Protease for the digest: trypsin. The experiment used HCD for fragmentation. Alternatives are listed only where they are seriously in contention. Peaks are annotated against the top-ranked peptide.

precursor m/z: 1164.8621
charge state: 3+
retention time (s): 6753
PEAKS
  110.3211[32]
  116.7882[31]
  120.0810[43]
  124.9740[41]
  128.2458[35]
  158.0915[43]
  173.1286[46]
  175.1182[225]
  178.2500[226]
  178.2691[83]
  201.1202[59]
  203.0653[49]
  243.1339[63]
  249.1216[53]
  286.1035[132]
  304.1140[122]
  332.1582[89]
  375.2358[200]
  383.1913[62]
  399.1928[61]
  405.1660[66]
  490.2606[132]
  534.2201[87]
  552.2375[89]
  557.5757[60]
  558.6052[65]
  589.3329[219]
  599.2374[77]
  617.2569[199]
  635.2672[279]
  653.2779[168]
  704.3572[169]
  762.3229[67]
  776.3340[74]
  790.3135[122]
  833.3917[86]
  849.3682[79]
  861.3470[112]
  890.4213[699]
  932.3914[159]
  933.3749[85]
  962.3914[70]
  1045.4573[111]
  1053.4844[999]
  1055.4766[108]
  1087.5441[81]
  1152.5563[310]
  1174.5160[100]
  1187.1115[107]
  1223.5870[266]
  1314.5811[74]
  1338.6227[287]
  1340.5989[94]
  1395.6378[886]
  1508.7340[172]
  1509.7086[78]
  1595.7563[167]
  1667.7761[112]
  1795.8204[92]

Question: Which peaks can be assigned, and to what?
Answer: immonium F 120.0810, y1-NH3 158.0915, y1 175.1182, b2 203.0653, LE internal 243.1339, TF internal 249.1216, b3-H2O 286.1035, b3 304.1140, y3 375.2358, y4 490.2606, b5-H2O 534.2201, b5 552.2375, y5 589.3329, b6-H2O 635.2672, b6 653.2779, y6 704.3572, y7 833.3917, y8 890.4213, y9 1053.4844, y10 1152.5563, y11 1223.5870, y12 1338.6227, y13 1395.6378, y14 1508.7340, y15 1595.7563, y17 1795.8204

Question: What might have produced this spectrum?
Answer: SDTFTTPTAEMMEAALEASIGDAVYGEDVDTVR
Est. probability: 99%

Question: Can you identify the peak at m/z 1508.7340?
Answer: mz=1508.7340; ion=y14; description=the last 14 residues (IGDAVYGEDVDTVR), charge 1+